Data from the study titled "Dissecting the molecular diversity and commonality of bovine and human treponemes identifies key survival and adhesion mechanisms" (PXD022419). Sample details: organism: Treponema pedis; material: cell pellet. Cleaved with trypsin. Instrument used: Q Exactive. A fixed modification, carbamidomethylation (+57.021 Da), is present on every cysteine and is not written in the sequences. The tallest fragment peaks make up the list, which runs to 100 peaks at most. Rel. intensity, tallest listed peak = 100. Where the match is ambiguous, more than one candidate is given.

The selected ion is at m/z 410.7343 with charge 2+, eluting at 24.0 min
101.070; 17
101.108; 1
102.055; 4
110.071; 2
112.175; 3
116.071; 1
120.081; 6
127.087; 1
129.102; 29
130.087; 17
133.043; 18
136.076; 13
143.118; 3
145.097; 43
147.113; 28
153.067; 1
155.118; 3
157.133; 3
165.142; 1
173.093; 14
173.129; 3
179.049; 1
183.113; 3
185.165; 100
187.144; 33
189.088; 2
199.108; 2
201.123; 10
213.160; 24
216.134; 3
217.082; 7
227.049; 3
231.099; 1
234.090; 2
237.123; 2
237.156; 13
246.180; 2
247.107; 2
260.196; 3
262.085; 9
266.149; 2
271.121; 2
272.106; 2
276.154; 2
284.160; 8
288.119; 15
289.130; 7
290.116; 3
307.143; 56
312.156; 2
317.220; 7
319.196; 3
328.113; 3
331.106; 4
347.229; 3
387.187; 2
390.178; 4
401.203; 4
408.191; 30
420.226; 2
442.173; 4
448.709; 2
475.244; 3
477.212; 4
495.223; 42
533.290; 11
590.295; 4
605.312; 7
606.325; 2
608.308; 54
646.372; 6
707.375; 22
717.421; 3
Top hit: IVLSTCK
Certainty: 99%
Formula: C35H65N9O11S
Monoisotopic mass: 819.4524 Da
Mass error: +2.0 ppm
Matched intensity: 62%
Observed mass: 819.454 Da
Order taken from the database: none
Labelled peaks: 101.108 = Imm-K | 129.102 = y1-H2O | 130.087 = y1-NH3 | 133.043 = Imm-C(cam) | 147.113 = y1 | 173.129 = internal LS-CO | 183.113 = internal LS-H2O | 185.165 = a2 | 189.088 = internal ST | 201.123 = internal LS | 213.160 = b2 | 234.090 = internal TC-CO | 262.085 = internal TC | 289.130 = y2-H2O | 290.116 = y2-NH3 | 307.143 = y2 | 390.178 = y3-H2O | 408.191 = y3 | 477.212 = y4-H2O | 495.223 = y4 | 590.295 = y5-H2O | 608.308 = y5 | 707.375 = y6